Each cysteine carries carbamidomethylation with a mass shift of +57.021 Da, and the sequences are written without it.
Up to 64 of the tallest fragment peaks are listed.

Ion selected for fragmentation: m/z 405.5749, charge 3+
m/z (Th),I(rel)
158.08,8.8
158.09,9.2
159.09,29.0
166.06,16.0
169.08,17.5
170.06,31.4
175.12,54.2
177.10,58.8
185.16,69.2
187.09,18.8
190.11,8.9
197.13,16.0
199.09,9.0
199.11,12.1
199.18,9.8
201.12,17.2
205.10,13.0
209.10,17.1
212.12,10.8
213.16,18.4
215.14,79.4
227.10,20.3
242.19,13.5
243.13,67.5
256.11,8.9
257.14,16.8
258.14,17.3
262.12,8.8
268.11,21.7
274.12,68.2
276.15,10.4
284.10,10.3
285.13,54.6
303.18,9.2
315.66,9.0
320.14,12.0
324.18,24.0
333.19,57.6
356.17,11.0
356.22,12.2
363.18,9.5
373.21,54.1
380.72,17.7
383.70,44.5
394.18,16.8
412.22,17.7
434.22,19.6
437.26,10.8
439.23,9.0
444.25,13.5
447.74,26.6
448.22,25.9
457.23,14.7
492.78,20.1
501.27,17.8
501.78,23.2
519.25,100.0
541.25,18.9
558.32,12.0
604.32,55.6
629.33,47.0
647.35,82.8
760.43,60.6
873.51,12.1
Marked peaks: y1-17 at 158.09 | y1 at 175.12 | a2 at 185.16 | b2 at 213.16 | y6-17^2+ at 315.66 | y6^2+ at 324.18 | y3 at 333.19 | internal LEI at 356.22 | y7^2+ at 380.72 | y8^2+ at 437.26 | y4 at 448.22 | y9-18^2+ at 492.78 | y9^2+ at 501.78 | y5 at 519.25 | y10^2+ at 558.32 | y6 at 647.35 | y7 at 760.43 | y8 at 873.51
Assignment: VLEILKADSAR, probability 0.99
Modifications: none
Mass error: -0.1 ppm
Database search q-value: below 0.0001

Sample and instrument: The study's record names Alteromonas macleodii and Ruegeria pomeroyi DSS-3. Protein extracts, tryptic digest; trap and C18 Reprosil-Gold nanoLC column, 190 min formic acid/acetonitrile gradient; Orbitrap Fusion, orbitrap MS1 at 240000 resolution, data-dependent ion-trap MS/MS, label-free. Sample details: strain: DSS-3; material: cells; medium: glucose + acetate. Cleavage enzyme: trypsin. The instrument was Orbitrap Fusion.